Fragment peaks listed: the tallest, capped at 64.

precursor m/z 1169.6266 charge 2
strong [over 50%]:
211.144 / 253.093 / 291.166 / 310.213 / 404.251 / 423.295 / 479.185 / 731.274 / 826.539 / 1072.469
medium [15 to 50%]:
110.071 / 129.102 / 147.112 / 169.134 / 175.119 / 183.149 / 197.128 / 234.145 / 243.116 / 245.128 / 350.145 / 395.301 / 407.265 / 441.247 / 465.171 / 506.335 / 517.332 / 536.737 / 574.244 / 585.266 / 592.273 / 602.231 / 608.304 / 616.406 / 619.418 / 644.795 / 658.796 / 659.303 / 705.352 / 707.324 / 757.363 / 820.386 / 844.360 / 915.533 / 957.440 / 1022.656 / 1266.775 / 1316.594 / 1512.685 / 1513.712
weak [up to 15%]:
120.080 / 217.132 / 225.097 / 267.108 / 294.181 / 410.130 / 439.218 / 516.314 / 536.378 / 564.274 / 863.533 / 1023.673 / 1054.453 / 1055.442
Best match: DHPDHELIDPFPVPLVIIGSK (99%)
Chemical formula: C109H168N26O31 | Matched intensity: 81% | Backbone bonds with an ion: 18 of 20 | Precursor neutral mass: 2337.239 Da
Peak annotations: [(147.112, "y1"), (234.145, "y2"), (291.166, "y3"), (404.251, "y4"), (517.332, "y5"), (616.406, "y6"), (826.539, "y8"), (1022.656, "y10"), (1266.775, "y12"), (253.093, "b2"), (350.145, "b3"), (465.171, "b4"), (602.231, "b5"), (731.274, "b6"), (844.360, "b7"), (957.440, "b8"), (1072.469, "b9"), (585.266, "b10²⁺"), (1316.594, "b11"), (658.796, "b11²⁺"), (707.324, "b12²⁺"), (129.102, "y1-H2O"), (1054.453, "b9-H2O"), (225.097, "a2"), (169.134, "int(PV-CO)"), (183.149, "int(PL-CO)"), (197.128, "int(PV)"), (211.144, "int(PL)"), (217.132, "int(PF-CO)"), (245.128, "int(PF)"), (267.108, "int(HE)"), (294.181, "int(PVP)"), (310.213, "int(VPL)"), (407.265, "int(PVPL)"), (423.295, "int(PLVI)"), (441.247, "int(PFPV)"), (479.185, "int(PDHE)"), (506.335, "int(PVPLV)"), (536.378, "int(PLVII)"), (592.273, "int(PDHEL)"), (619.418, "int(PVPLVI)"), (705.352, "int(PDHELI)"), (110.071, "Imm-H"), (120.080, "Imm-F"), (659.303, "b11²⁺ 13C")]

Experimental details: Conditions of this sample: run type: standard. For these spectra the fragmentation method was HCD. No biological sample was used; the peptides were synthesised.